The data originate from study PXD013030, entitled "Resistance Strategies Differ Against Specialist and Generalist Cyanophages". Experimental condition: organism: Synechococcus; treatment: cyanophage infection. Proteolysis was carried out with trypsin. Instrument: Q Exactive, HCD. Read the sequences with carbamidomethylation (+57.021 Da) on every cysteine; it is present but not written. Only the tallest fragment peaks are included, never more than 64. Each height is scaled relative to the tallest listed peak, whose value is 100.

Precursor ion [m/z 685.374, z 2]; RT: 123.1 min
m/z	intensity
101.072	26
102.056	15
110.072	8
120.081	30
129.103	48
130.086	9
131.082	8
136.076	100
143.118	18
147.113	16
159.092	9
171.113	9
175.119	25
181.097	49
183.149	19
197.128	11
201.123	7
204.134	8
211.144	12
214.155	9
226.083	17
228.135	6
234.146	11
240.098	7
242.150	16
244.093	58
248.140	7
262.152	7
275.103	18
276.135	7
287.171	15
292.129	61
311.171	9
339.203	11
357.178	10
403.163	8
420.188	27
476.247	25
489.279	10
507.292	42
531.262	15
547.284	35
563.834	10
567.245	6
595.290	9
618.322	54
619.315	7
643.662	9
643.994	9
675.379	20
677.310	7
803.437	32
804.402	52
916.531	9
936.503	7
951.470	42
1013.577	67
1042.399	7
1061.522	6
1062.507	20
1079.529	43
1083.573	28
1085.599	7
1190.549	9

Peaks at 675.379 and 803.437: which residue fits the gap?
The distance between the peaks is 128.058, which fits the residue mass of glutamine (Q), 128.059.

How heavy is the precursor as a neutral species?
That works out to 1368.733 Da: (m/z − 1.00728) × 2.

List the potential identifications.
ENLPIQSVQVSR [99%]

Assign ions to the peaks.
y1 175.12
y2 262.15
y4 489.28
y6 675.38
y7 803.44
y8 916.53
y9 1013.58
y9++ 507.29
y10++ 563.83
b2 244.09
b3 357.18
b2-H2O 226.08
a1 102.06
internal PIQ 339.20
imm. Q 101.07
Apparently also in the isolation window: YQQFWAAGNASK/2 at m/z 685.83, with y1 147.11, y2 234.15, b2 292.13, b3 420.19, y5 476.25, y6 547.28, y7 618.32, y8 804.40, y9 951.47, y10 1079.53